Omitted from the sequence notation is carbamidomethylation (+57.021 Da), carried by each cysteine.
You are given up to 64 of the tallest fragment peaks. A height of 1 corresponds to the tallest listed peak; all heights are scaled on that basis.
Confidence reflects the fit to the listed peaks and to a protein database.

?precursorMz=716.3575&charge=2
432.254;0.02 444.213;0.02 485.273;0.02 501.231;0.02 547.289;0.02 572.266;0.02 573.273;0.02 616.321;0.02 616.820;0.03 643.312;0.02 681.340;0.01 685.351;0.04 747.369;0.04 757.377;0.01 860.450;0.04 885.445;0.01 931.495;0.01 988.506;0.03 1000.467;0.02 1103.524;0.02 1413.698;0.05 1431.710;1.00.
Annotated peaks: 432.254 [y(3)] | 444.213 [b(4)] | 501.231 [b(5)] | 547.289 [y(4)] | 572.266 [b(6)] | 616.321 [y(11) 2+] | 643.312 [b(12) 2+] | 685.351 [b(7)] | 747.369 [y(6)] | 860.450 [y(7)] | 885.445 [b(9)] | 931.495 [y(8)] | 988.506 [y(9)] | 1000.467 [b(10)] | 1103.524 [y(10)] | 1431.710 [precursor]
Rank 1: AEKDGAIAEDERK
Certainty: 0.99
Lower-ranked matches: -
Modifications: none
Molecular formula: C58H98N18O24
Precursor error: +0.2 ppm
Share of listed intensity explained: 90%
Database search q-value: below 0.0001
Protein's organism: Caulobacter vibrioides

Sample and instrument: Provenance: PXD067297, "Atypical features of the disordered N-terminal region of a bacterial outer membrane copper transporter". Species sampled: Caulobacter vibrioides NA1000. Experimental condition: strain: NA1000; medium: PYE. Peptides were generated by digestion with trypsin. The instrument was timsTOF Pro.